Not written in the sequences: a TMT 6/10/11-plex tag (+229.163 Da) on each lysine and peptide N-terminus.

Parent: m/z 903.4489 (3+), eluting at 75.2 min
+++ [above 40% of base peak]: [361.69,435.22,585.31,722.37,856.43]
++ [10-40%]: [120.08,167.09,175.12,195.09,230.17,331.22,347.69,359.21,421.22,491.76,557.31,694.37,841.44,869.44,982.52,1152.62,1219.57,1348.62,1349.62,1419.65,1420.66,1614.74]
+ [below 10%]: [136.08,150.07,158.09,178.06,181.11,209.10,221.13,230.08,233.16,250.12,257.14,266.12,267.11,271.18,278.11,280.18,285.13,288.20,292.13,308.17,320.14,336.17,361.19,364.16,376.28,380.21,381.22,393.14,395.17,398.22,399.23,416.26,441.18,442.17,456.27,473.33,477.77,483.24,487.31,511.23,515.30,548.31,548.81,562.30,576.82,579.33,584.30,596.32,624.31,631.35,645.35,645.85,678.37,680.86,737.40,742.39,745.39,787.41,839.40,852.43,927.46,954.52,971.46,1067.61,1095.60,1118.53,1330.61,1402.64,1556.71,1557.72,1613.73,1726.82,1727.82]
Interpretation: EPEHFLIGHAETFDNYYQLR, 99%
Modifications: only the fixed ones | Elemental formula: C122[13C]4H179N30[15N]O36 | Error: +0.6 ppm | Backbone bonds with an ion: 19 of 19 | Protein: Protein borderless (bdl, Q9U4G1) | Protein positions: 592-611 | Precursor neutral mass: 2707.325 Da | Order taken from the database: none
Peak annotations:
175.12 y1
288.20 y2
416.26 y3
579.33 y4
742.39 y5
856.43 y6
971.46 y7
1118.53 y8
1219.57 y9
1348.62 y10
1419.65 y11
1556.71 y12
1613.73 y13
1726.82 y14
359.21 b1
456.27 b2
585.31 b3
722.37 b4
361.69 b4²⁺
869.44 b5
435.22 b5²⁺
982.52 b6
491.76 b6²⁺
1095.60 b7
548.31 b7²⁺
1152.62 b8
576.82 b8²⁺
645.35 b9²⁺
680.86 b10²⁺
745.39 b11²⁺
158.09 y1-NH3
271.18 y2-NH3
399.23 y3-NH3
562.30 y4-NH3
839.40 y6-NH3
1330.61 y10-H2O
1402.64 y11-NH3
331.22 a1
557.31 a3
694.37 a4
841.44 a5
954.52 a6
1067.61 a7
167.09 GH-CO internal
181.11 HA-CO internal
195.09 GH internal
209.10 HA internal
230.08 DN internal
250.12 NY-CO internal
257.14 HF-CO internal
266.12 GHA internal
267.11 EH internal
278.11 NY internal
285.13 HF internal
292.13 YQ internal
308.17 IGH internal
364.16 PEH internal
393.14 DNY internal
395.17 GHAE internal
398.22 HFL internal
441.18 NYY internal
511.23 PEHF internal
624.31 PEHFL internal
737.40 PEHFLI internal
120.08 Imm-F
136.08 Imm-Y
230.17 whole tag
548.81 b7²⁺ iso1
645.85 b9²⁺ iso1
1349.62 y10 iso1
1420.66 y11 iso1
1557.72 y12 iso1
1614.74 y13 iso1
1727.82 y14 iso1

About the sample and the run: Species sampled: Drosophila melanogaster. The study asks how the skeletal muscle proteome of Drosophila changes with age, as part of work on the ubiquitin-conjugating enzyme UBE2D/eff in proteostasis. Thoraces from young (1-week) and old (8-week) male w1118 flies (5 biological replicates each) were TMT-labelled, pooled and fractionated, so every run holds all samples. Sample conditions: run type: fraction series; strain: w1118; material: thorax (skeletal muscle), male; mixed conditions: age 1 week and 8 weeks; fraction: 15. The peptides come from proteins digested with trypsin. Acquisition details: instrument Orbitrap Fusion, fragmentation HCD.